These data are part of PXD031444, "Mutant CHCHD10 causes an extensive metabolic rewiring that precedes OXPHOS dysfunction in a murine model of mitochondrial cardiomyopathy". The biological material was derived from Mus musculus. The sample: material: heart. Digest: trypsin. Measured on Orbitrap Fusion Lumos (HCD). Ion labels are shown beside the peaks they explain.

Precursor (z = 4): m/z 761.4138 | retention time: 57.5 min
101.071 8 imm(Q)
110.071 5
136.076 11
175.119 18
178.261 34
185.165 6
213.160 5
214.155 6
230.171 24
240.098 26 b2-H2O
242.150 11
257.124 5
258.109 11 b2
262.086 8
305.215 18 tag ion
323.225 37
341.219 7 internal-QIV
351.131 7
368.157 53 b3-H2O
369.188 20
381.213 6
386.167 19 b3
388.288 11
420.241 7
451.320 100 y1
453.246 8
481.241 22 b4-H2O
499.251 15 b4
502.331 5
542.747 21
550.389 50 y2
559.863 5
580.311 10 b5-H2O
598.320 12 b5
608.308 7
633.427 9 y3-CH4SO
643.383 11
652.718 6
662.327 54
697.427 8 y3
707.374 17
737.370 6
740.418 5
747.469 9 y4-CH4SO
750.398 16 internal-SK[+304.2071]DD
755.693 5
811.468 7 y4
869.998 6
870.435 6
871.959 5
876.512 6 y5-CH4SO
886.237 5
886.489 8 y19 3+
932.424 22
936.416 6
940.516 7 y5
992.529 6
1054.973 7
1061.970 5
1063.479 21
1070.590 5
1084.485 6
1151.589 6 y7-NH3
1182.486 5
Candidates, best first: {"EQQIVIQSSGGLSK[+304.2071]DDIENM[+15.9949]VK[+304.2071]": "90%"}
Molecular formula: C117[13C]14H222N30[15N]4O45S | Calculated mass: 3041.6200 Da | Cleavages seen: 9 of 21 | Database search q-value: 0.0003 | Source protein: Stress-70 protein, mitochondrial (Hspa9, P38647) | Residues: 542-563 | Neutral mass: 3041.626 Da | Residues whose order the peaks leave open: E1-Q2, I6-I17